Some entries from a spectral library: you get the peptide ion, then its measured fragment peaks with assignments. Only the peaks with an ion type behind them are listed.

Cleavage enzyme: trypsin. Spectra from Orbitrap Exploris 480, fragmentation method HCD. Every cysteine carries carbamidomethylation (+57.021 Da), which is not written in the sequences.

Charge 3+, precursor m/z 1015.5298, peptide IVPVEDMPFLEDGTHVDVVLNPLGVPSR
[
169.133 <81> int VP-CO
185.165 <66> a2
197.128 <60> int VP
213.159 <33> b2
326.171 <34> int PVE
359.203 <37> y3
441.197 <65> int PVED
515.294 <13> y5
572.238 <45> int PVEDM
725.430 <50> y7
839.472 <34> y8
944.819 <22> y26^3
945.154 <46> y26^3 iso1
952.552 <32> y9
997.492 <9> b18^2
1051.625 <20> y10
1131.106 <100> y21^2
1150.693 <12> y11
1196.629 <23> y22^2
1254.144 <23> y23^2
1265.719 <30> y12
1309.667 <11> y24-H2O^2
1310.148 <12> y24-NH3^2
1318.667 <43> y24^2
1364.791 <13> y13
1368.203 <12> y25^2
1416.730 <37> y26^2
1659.915 <10> y16
]
Probability correct: 0.99

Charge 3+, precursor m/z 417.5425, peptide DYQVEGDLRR
[
101.071 <28> imm(Q)
102.055 <7> imm(E)
136.076 <39> imm(Y)
175.119 <28> y1
222.655 <14> y3^2
251.102 <100> a2
279.096 <10> b2
308.681 <7> y5^2
373.200 <13> y6^2
422.735 <22> y7^2
477.759 <8> y8-H2O^2
478.252 <24> y8-NH3^2
486.765 <25> y8^2
728.369 <7> y6-NH3
]
Probability correct: 0.99

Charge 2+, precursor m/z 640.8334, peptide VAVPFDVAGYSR
[
120.081 <41> imm(F)
136.076 <36> imm(Y)
143.118 <20> a2
171.113 <65> b2
175.119 <45> y1
506.247 <40> y9^2
553.272 <19> y5
767.363 <27> y7
914.438 <21> y8
1011.488 <100> y9
]
Probability correct: 0.99